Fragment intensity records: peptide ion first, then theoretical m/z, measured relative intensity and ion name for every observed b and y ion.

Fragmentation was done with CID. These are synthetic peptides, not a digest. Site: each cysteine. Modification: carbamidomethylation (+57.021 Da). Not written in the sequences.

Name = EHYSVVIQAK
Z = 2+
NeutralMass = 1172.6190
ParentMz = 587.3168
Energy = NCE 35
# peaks
(218.150,3) = y2
(267.109,23) = b2
(279.684,1) = y5²⁺
(308.640,1) = b5²⁺
(329.218,4) = y6²⁺
(346.208,10) = y3
(358.174,1) = b6²⁺
(414.716,1) = b7²⁺
(430.172,24) = b3
(454.266,1) = y8²⁺
(459.293,26) = y4
(478.745,1) = b8²⁺
(514.264,1) = b9²⁺
(517.204,7) = b4
(522.795,22) = y9²⁺
(558.361,48) = y5
(616.273,5) = b5
(657.429,19) = y6
(715.341,7) = b6
(744.461,62) = y7
(828.425,6) = b7
(907.525,100) = y8
(956.484,3) = b8
(1027.521,3) = b9
(1044.584,1) = y9

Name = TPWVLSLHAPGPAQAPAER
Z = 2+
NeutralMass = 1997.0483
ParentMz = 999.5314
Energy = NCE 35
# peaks
(304.162,1) = y2
(375.199,1) = y3
(385.187,4) = b3
(472.251,12) = y4
(484.255,6) = b4
(497.259,2) = y10²⁺
(503.279,1) = b9²⁺
(543.289,8) = y5
(580.317,2) = b11²⁺
(597.340,6) = b5
(601.307,3) = y12²⁺
(664.362,1) = b13²⁺
(671.347,4) = y6
(684.372,4) = b6
(701.365,2) = y14²⁺
(728.391,1) = b14²⁺
(742.384,1) = y7
(757.907,7) = y15²⁺
(797.456,5) = b7
(807.442,19) = y16²⁺
(812.436,1) = b16²⁺
(839.437,11) = y8
(896.458,11) = y9
(900.481,32) = y17²⁺
(912.476,3) = b18²⁺
(934.515,39) = b8
(949.008,5) = y18²⁺
(993.511,100) = y10
(1005.552,10) = b9
(1064.548,79) = y11
(1102.604,11) = b10
(1159.626,4) = b11
(1201.607,77) = y12
(1256.679,1) = b12
(1314.691,13) = y13
(1327.716,2) = b13
(1401.723,26) = y14
(1455.774,5) = b14
(1514.807,14) = y15
(1526.811,8) = b15
(1613.876,4) = y16
(1623.864,1) = b16
(1694.901,1) = b17
(1799.955,1) = y17
(1823.944,7) = b18

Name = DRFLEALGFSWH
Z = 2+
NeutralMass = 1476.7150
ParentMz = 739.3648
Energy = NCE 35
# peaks
(272.135,2) = b2
(342.156,12) = y2
(409.203,1) = y7²⁺
(419.204,2) = b3
(423.229,1) = b7²⁺
(429.188,16) = y3
(451.740,1) = b8²⁺
(525.274,1) = b9²⁺
(530.267,1) = y9²⁺
(532.288,9) = b4
(568.790,2) = b10²⁺
(576.257,7) = y4
(603.801,2) = y10²⁺
(633.278,37) = y5
(661.330,31) = b5
(681.851,100) = y11²⁺
(732.367,6) = b6
(746.362,7) = y6
(817.399,28) = y7
(845.452,52) = b7
(902.473,18) = b8
(946.442,8) = y8
(1049.542,39) = b9
(1059.526,3) = y9
(1136.573,35) = b10
(1206.594,5) = y10
(1322.653,82) = b11
(1362.695,1) = y11

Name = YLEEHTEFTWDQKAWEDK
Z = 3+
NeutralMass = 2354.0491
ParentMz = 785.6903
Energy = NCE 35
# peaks
(262.140,5) = y2
(277.155,4) = b2
(289.134,1) = y4²⁺
(324.653,1) = y5²⁺
(387.177,1) = b6²⁺
(388.701,1) = y6²⁺
(391.182,3) = y3
(406.197,2) = b3
(451.698,2) = b7²⁺
(452.730,3) = y7²⁺
(510.243,5) = y8²⁺
(525.232,3) = b8²⁺
(535.240,2) = b4
(577.262,5) = y4
(603.283,5) = y9²⁺
(648.299,10) = y5
(672.299,12) = b5
(726.309,6) = b11²⁺
(727.341,9) = y11²⁺
(773.346,11) = b6
(776.394,100) = y6
(790.339,1) = b12²⁺
(791.862,1) = y12²⁺
(842.386,13) = y13²⁺
(854.386,3) = b13²⁺
(889.905,7) = b14²⁺
(902.389,7) = b7
(904.452,7) = y7
(910.916,14) = y14²⁺
(975.437,14) = y15²⁺
(1019.479,7) = y8
(1039.958,39) = y16²⁺
(1047.466,13) = b16²⁺
(1049.457,6) = b8
(1096.500,5) = y17²⁺
(1104.979,11) = b17²⁺
(1150.505,3) = b9
(1205.559,2) = y9
(1306.606,1) = y10
(1336.584,2) = b10
(1451.611,4) = b11
(1453.675,2) = y11
(1579.670,2) = b12
(1582.717,1) = y12
(1683.765,1) = y13

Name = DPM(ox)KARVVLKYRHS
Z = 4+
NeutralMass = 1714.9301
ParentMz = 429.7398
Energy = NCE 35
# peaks
(133.741,1) = y3³⁺
(188.096,1) = y4³⁺
(200.109,1) = y3²⁺
(213.087,3) = b2
(230.794,1) = y5³⁺
(243.109,1) = y2
(268.489,1) = y6³⁺
(280.131,1) = b5²⁺
(281.640,9) = y4²⁺
(305.169,1) = b8³⁺
(334.535,1) = y8³⁺
(345.688,1) = y5²⁺
(385.562,100) = b10³⁺
(399.210,11) = y3
(439.916,1) = b11³⁺
(452.946,11) = y11³⁺
(457.250,4) = b8²⁺
(488.217,1) = b4
(491.950,4) = b12³⁺
(501.298,4) = y8²⁺
(501.957,7) = y12³⁺
(513.792,8) = b9²⁺
(559.254,1) = b5
(562.273,9) = y4
(577.839,5) = b10²⁺
(614.867,1) = y10²⁺
(659.371,1) = b11²⁺
(678.915,1) = y11²⁺
(690.368,1) = y5
(715.356,1) = b6
(752.432,1) = y12²⁺
(803.452,1) = y6
(814.424,1) = b7
(913.492,1) = b8
(1026.576,1) = b9

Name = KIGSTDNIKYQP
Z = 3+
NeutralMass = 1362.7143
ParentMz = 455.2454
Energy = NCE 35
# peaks
(150.108,1) = b3²⁺
(242.186,3) = b2
(244.129,2) = y2
(244.147,2) = b5²⁺
(268.147,1) = y4²⁺
(299.208,2) = b3
(301.661,2) = b6²⁺
(358.682,4) = b7²⁺
(381.711,5) = y6²⁺
(386.240,2) = b4
(407.193,2) = y3
(415.224,7) = b8²⁺
(479.272,2) = b9²⁺
(487.287,2) = b5
(533.264,1) = y9²⁺
(535.287,11) = y4
(560.803,7) = b10²⁺
(561.775,6) = y10²⁺
(602.314,5) = b6
(618.317,8) = y11²⁺
(624.833,100) = b11²⁺
(648.372,3) = y5
(716.357,4) = b7
(762.414,2) = y6
(829.441,3) = b8
(877.441,1) = y7
(957.536,1) = b9
(978.489,1) = y8
(1120.600,1) = b10
(1122.543,1) = y10

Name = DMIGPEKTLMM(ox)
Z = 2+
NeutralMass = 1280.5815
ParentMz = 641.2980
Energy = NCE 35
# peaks
(247.075,22) = b2
(297.094,20) = y2
(320.164,1) = y5²⁺
(360.159,16) = b3
(386.189,1) = b7²⁺
(410.178,3) = y3
(417.180,12) = b4
(433.212,14) = y7²⁺
(461.722,5) = y8²⁺
(493.255,2) = b9²⁺
(511.225,5) = y4
(514.233,1) = b5
(518.264,51) = y9²⁺
(558.775,4) = b10²⁺
(583.785,29) = y10²⁺
(768.363,1) = y6
(771.371,4) = b7
(865.416,46) = y7
(872.418,6) = b8
(922.437,100) = y8
(985.502,33) = b9
(1035.521,7) = y9
(1116.543,44) = b10
(1166.562,1) = y10

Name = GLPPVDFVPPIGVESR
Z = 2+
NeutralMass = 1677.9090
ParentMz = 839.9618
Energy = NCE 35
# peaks
(262.151,1) = y2
(268.166,1) = b3
(365.218,1) = b4
(391.194,1) = y3
(464.287,1) = b5
(490.262,1) = y4
(547.283,1) = y5
(579.314,1) = b6
(657.856,1) = y12²⁺
(660.367,1) = y6
(706.383,1) = y13²⁺
(726.382,2) = b7
(754.909,100) = y14²⁺
(757.420,1) = y7
(811.451,1) = y15²⁺
(825.451,15) = b8
(854.473,22) = y8
(922.503,1) = b9
(953.541,3) = y9
(1019.556,1) = b10
(1100.610,2) = y10
(1132.640,1) = b11
(1189.662,1) = b12
(1215.637,1) = y11
(1288.730,1) = b13
(1314.705,1) = y12
(1411.758,2) = y13
(1417.773,1) = b14
(1504.805,1) = b15
(1508.811,1) = y14